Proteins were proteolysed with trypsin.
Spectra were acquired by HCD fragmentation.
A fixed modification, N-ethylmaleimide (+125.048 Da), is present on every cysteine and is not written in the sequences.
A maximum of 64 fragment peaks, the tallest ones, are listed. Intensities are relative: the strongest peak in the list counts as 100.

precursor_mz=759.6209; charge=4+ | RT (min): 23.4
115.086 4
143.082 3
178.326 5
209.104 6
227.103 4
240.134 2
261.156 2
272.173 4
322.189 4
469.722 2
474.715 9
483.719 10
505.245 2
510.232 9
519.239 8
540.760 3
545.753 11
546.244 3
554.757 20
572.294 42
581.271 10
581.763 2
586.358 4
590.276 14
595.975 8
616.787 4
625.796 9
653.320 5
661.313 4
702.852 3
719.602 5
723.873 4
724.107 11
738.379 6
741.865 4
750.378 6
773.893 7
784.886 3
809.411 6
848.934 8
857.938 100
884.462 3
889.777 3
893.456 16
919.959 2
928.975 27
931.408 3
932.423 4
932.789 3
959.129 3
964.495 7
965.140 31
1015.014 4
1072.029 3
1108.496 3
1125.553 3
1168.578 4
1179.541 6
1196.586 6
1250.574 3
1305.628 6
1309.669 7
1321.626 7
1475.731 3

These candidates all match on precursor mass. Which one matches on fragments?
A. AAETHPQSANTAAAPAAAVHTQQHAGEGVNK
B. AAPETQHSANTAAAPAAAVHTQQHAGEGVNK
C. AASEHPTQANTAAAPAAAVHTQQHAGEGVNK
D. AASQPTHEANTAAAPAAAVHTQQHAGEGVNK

It's B: AAPETQHSANTAAAPAAAVHTQQHAGEGVNK. b and y ions matched in the spectrum: 28 for A, 30 for B, 27 for C and 27 for D.

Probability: 0.99
Fragment matches: 857.938 -> y17++, 572.294 -> y17+++, 965.140 -> y29+++, 928.975 -> y19++, 554.757 -> b11++, 893.456 -> y18++, 590.276 -> b12++, 724.107 -> y29++++, 545.753 -> b11-H2O++, 581.271 -> b12-H2O++, 625.796 -> b13++, 595.975 -> y18+++, 848.934 -> y17-H2O++, 964.495 -> y20++, 1321.626 -> b14+, 773.893 -> y15++, 1179.541 -> b12+, 809.411 -> y16++, 1305.628 -> y12+, 738.379 -> y14++, 209.104 -> int. HA, 653.320 -> y12++, 741.865 -> y30++++, 616.787 -> b13-H2O++, 1168.578 -> y11+, 661.313 -> b14++, 1015.014 -> y21++, 115.086 -> a2+, 227.103 -> int. PE, 1108.496 -> b11+, 1250.574 -> b13+, 546.244 -> b11-NH3++, 889.777 -> y27+++, 884.462 -> y18-H2O++, 702.852 -> y13++, 1072.029 -> y22++, 932.789 -> y28+++, 1475.731 -> y14+, 143.082 -> b2+, 581.763 -> b12-NH3++, 919.959 -> y19-H2O++, 240.134 -> b3+, 261.156 -> y2+